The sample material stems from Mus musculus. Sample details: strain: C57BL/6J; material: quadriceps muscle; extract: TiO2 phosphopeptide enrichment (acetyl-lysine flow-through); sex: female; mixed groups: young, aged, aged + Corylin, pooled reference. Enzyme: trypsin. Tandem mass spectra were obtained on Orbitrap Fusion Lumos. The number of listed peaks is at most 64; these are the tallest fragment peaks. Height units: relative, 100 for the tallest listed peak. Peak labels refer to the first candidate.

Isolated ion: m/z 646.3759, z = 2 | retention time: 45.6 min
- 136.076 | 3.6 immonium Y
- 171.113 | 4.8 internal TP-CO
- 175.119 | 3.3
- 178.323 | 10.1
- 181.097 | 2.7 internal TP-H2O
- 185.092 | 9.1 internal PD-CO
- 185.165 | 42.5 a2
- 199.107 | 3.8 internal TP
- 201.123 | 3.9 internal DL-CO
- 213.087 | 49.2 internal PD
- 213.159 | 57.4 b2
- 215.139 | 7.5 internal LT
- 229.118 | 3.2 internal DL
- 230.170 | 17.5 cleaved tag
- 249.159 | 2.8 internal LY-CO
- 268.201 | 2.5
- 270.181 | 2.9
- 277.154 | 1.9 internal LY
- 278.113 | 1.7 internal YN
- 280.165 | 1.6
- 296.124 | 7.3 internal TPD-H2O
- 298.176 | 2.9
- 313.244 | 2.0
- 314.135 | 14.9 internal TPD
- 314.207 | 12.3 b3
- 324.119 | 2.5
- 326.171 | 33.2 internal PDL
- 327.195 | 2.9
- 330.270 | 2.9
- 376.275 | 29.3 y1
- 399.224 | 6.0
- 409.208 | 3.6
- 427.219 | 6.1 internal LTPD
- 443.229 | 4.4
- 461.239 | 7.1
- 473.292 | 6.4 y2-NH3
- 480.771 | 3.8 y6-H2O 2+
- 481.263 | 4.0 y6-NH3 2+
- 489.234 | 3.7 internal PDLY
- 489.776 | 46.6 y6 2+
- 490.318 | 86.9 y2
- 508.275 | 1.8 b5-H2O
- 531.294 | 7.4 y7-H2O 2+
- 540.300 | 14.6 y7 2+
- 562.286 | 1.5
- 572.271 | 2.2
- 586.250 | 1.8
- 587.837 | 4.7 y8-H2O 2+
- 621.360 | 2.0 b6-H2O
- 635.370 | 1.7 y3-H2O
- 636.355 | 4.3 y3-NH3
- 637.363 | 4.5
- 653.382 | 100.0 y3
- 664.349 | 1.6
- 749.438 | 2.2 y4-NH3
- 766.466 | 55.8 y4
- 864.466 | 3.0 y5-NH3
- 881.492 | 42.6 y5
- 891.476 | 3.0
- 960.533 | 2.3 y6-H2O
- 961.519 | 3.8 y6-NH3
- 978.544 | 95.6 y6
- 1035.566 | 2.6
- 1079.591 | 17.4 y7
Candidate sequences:
1. VLTPDLYNK[+229.1629]	confident, 99%
Mods: a TMT 6/10/11-plex tag on K9
Error: -1.1 ppm
Backbone bonds with an ion: 7 of 8
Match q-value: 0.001
Precursor neutral mass: 1290.737 Da
Order not fixed by the main ion series: V1-L2